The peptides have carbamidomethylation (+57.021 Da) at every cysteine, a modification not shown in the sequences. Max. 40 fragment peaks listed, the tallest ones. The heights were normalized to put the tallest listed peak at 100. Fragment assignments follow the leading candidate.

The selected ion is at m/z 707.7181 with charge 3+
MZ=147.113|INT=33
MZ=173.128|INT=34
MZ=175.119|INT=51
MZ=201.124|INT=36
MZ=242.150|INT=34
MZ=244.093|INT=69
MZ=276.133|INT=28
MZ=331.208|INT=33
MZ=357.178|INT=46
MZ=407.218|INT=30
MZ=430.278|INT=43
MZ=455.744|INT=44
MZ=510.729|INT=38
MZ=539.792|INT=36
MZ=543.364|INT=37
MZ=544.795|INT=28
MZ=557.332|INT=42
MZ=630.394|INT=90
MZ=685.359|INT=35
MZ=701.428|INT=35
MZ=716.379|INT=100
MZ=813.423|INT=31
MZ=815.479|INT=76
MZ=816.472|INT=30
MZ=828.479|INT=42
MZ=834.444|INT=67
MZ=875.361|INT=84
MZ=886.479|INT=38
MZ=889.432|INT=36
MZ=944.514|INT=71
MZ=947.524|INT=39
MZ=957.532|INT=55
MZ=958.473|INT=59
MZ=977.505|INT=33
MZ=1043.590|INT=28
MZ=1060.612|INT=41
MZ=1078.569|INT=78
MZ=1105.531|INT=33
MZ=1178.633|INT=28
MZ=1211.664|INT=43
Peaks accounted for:
* 175.119 = y1
* 331.208 = y3
* 430.278 = y4
* 543.364 = y5
* 630.394 = y6
* 701.428 = y7
* 815.479 = y8
* 944.514 = y9
* 1043.590 = y10
* 1211.664 = y12
* 716.379 = b7
* 813.423 = b8
* 407.218 = b8²⁺
* 455.744 = b9²⁺
* 1078.569 = b11
* 539.792 = b11²⁺
* 173.128 = internal-TV-CO
* 201.124 = internal-TV
* 244.093 = internal-EN
Best hit: KGTVLCGPPPAVENASLVGVR
Chance of being right: 99%
Chemical formula: C92H157N27O28S
Explained intensity: 53%
Cleavages seen: 12 of 20
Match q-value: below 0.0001
Protein match: Neurocan core protein (Ncan, P55066)
Position in protein: 1162-1182
Protein's organism: Mus musculus

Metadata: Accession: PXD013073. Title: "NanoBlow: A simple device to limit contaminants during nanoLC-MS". This sample is of Mus musculus origin. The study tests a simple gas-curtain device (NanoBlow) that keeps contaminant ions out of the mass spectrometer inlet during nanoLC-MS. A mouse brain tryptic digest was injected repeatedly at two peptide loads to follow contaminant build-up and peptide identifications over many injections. Experimental condition: material: brain tryptic digest; dose: 100 ng peptide injected. Protein digestion was performed with trypsin. Data were collected with HCD fragmentation on Q Exactive.